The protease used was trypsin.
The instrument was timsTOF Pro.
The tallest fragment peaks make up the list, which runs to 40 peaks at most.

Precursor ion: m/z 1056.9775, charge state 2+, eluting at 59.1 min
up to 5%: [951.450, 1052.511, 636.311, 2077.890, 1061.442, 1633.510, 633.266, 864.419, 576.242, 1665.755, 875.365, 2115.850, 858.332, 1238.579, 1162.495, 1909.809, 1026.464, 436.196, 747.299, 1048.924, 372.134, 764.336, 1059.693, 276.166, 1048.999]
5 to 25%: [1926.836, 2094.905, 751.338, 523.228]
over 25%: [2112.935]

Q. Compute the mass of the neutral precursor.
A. 2111.940 Da, from (m/z − 1.00728) × 2.

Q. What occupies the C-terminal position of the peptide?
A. Arginine (R).

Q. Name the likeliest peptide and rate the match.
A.
#1 SVTC[Carbamidomethyl]QGNQWTSLDLSC[Carbamidomethyl]TR - 0.99

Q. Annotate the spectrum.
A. y2 at 276.166 | y3 at 436.196 | y4 at 523.228 | b5 at 576.242 | b6 at 633.266 | y5 at 636.311 | y6 at 751.338 | b8-NH3 at 858.332 | y7 at 864.419 | b8 at 875.365 | y8 at 951.450 | b9 at 1061.442 | b10 at 1162.495 | y10 at 1238.579 | y14 at 1665.755 | y16-NH3 at 1909.809 | y16 at 1926.836 | precursor at 2112.935

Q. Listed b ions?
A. b5, b6, b8, b9 and b10.

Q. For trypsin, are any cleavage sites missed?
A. Count: 0.